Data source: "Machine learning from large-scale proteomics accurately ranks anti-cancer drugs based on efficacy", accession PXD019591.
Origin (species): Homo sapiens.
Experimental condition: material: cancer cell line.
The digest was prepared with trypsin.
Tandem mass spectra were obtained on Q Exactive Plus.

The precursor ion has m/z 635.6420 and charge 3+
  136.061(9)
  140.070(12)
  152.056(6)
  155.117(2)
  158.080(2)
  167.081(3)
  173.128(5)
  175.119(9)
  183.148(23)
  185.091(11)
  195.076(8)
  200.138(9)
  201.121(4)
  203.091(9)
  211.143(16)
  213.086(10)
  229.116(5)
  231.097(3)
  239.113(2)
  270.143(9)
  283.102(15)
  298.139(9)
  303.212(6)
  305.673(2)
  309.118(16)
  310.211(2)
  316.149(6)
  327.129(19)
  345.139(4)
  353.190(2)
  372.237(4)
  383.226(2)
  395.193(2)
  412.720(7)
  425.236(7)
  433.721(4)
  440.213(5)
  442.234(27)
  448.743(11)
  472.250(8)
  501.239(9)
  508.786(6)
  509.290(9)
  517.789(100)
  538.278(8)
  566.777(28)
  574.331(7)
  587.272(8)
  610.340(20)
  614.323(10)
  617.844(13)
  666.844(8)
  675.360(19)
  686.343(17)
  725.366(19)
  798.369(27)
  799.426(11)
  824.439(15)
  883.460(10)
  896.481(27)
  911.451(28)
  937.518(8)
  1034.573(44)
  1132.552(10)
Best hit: ETNLDSLPLVDT(ph)HSKR - 90%
Chemical formula: C77H130N23O31P
Calculated mass: 1903.9041 Da
Precursor error: +0.1 ppm
Explained intensity: 57%
Backbone bonds with an ion: 5 of 15
Stretches of unproven order: E1-T2, L4-L7, P8-S14
Peak assignments:
| m/z | ion |
|---|---|
| 173.128 | internal SL-CO |
| 175.119 | y1 |
| 183.148 | internal LP-CO |
| 201.121 | internal SL |
| 211.143 | internal LP |
| 213.086 | b2-H2O |
| 229.116 | internal LD |
| 231.097 | b2 |
| 298.139 | internal LDS-H2O |
| 303.212 | y2 |
| 305.673 | y5-H3PO4++ |
| 310.211 | internal PLV |
| 316.149 | internal LDS |
| 327.129 | b3-H2O |
| 345.139 | b3 |
| 353.190 | internal HSK |
| 372.237 | y3-H2O |
| 412.720 | y7-H3PO4++ |
| 425.236 | internal PLVD |
| 440.213 | b4-H2O |
| 509.290 | y4-H2O |
| 517.789 | y9-H3PO4++ |
| 566.777 | y9++ |
| 574.331 | y10-H3PO4++ |
| 610.340 | y5-H3PO4 |
| 617.844 | y11-H3PO4++ |
| 675.360 | y12-H3PO4++ |
| 725.366 | y6-H3PO4 |
| 824.439 | y7-H3PO4 |
| 937.518 | y8-H3PO4 |
| 1034.573 | y9-H3PO4 |
| 1132.552 | y9 |